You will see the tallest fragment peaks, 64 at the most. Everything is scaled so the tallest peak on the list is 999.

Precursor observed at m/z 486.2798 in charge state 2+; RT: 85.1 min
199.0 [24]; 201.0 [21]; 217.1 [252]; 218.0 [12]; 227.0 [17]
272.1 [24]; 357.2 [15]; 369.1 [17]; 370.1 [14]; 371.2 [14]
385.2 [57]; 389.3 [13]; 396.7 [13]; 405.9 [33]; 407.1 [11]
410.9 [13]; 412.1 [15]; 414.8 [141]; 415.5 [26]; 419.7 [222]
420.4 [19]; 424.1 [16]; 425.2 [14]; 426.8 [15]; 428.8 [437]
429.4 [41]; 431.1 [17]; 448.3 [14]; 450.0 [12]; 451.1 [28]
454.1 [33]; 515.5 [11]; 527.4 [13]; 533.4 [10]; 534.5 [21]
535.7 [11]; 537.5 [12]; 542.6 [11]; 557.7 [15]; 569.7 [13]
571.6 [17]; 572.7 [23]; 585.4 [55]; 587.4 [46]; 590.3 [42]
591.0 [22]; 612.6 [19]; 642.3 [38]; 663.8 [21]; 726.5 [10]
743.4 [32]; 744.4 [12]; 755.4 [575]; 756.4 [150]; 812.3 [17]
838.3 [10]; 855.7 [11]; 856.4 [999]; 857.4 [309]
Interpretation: DLRSLGITP
Conf.: favoured, 65%
Could also be: LDRSLGITP (outside chance, 30%)
The order of two neighbouring residues is in doubt.
Ions assigned for the first candidate: 856.4 [y8 or b8] | 755.4 [b7] | 428.8 [y8^2 or b8^2] | 217.1 [y2] | 419.7 [y8-18^2 or b8-18^2] | 756.4 [b7 13C] | 385.2 [b3] | 585.4 [b5] | 587.4 [y6] | 642.3 [b6] | 454.1 [b4-18] | 743.4 [y7] | 199.0 [y2-18] | 201.0 [a2] | 744.4 [y7 13C]

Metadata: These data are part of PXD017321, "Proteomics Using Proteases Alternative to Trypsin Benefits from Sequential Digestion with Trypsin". The sample was sourced from Schizosaccharomyces pombe OY26. Sample details: strain: oy26; material: whole cell lysate; extract: in-gel digest with AspN. Cleaved with Asp-N. The instrument was LTQ Orbitrap Elite, and the fragmentation method was CID. Expect fragment mass errors of up to 0.5 m/z.